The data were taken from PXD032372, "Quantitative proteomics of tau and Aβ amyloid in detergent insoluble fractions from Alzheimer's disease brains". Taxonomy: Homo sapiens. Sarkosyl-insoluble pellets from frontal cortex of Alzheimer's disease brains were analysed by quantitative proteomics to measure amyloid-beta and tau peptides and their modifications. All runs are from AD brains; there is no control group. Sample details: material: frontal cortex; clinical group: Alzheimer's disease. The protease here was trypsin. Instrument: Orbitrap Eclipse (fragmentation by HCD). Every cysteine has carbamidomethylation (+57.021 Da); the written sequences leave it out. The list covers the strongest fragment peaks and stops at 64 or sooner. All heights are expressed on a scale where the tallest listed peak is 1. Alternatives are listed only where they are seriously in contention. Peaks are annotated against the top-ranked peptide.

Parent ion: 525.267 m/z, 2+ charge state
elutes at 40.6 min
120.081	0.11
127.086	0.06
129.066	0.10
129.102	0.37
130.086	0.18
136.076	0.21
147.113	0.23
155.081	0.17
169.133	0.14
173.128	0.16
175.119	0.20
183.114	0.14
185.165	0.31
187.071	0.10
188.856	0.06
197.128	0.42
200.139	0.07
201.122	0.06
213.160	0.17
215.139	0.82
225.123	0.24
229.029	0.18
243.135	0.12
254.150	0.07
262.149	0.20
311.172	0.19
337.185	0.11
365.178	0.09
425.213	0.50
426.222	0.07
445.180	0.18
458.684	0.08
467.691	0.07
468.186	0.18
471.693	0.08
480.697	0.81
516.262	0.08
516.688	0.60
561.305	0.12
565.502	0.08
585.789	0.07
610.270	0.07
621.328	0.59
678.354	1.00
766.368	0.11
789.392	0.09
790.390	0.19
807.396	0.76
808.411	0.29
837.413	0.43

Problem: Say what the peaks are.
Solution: 678.354 y6 | 215.139 a2 | 807.396 y7 | 621.328 y5 | 425.213 y3 | 197.128 internal-PV | 225.123 b2-H2O | 136.076 Imm-Y | 175.119 y1 | 262.149 y2 | 311.172 y5++ | 155.081 internal-GP | 169.133 internal-PV-CO | 243.135 b2 | 187.071 internal-EG | 789.392 y7-H2O | 516.262 prec-H2O++ | 254.150 internal-GPV | 127.086 internal-GP-CO

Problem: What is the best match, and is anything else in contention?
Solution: ELEGPVYSR 0.99